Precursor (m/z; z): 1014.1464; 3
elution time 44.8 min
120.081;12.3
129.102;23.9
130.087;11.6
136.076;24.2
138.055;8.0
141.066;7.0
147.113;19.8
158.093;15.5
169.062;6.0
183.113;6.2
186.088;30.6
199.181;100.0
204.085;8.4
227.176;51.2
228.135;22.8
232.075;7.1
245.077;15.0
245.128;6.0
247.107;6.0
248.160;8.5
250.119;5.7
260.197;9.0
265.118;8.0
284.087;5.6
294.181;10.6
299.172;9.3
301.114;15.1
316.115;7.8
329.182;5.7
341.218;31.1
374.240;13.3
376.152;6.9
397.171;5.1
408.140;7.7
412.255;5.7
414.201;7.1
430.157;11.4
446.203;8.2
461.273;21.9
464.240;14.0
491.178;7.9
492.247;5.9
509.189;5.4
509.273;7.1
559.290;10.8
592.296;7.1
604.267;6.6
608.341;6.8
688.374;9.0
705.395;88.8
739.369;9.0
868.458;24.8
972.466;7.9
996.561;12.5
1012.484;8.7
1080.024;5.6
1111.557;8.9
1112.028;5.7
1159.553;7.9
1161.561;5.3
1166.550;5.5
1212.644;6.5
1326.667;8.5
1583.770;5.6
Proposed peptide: LLNADEYTLNYM(+15.99)EQNTDKYPFSNLK
Confidence: 0.99
Molecular formula: C135H202N32O46S | Calculated monoisotopic mass: 3039.4172 Da | Mass error: +0.1 ppm | Explained intensity: 78% | Cleavages seen: 13 of 24 | Protein match: EF-hand domain-containing family member C2 (EFHC2, Q5JST6) | Organism: Homo sapiens | Neutral mass: 3039.417 Da
Marked peaks: 120.081 is imm(F) | 129.102 is y1-H2O | 130.087 is y1-NH3 | 136.076 is imm(Y) | 147.113 is y1 | 158.093 is internal NA-CO | 186.088 is internal NA | 199.181 is a2 | 227.176 is b2 | 228.135 is internal LN | 245.077 is internal DE | 245.128 is internal PF | 247.107 is internal YT-H2O | 260.197 is y2 | 265.118 is internal YT | 299.172 is internal LNA | 301.114 is internal NAD | 316.115 is internal ADE | 329.182 is internal TLN | 341.218 is b3 | 374.240 is y3 | 408.140 is internal DEY | 412.255 is b4 | 414.201 is internal LNAD | 430.157 is internal NADE | 446.203 is internal PFSN | 461.273 is y4 | 492.247 is internal YTLN | 509.189 is internal DEYT | 509.273 is b5-H2O | 559.290 is internal PFSNL | 608.341 is y5 | 688.374 is y6-NH3 | 705.395 is y6 | 868.458 is y7 | 996.561 is y8 | 1326.667 is y11 | 1583.770 is y13

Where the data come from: The sample material stems from Homo sapiens. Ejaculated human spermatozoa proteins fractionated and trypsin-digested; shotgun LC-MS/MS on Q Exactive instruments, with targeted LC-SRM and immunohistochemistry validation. Sample details: material: ejaculated spermatozoa. Digestion: trypsin. The spectra were recorded with HCD fragmentation.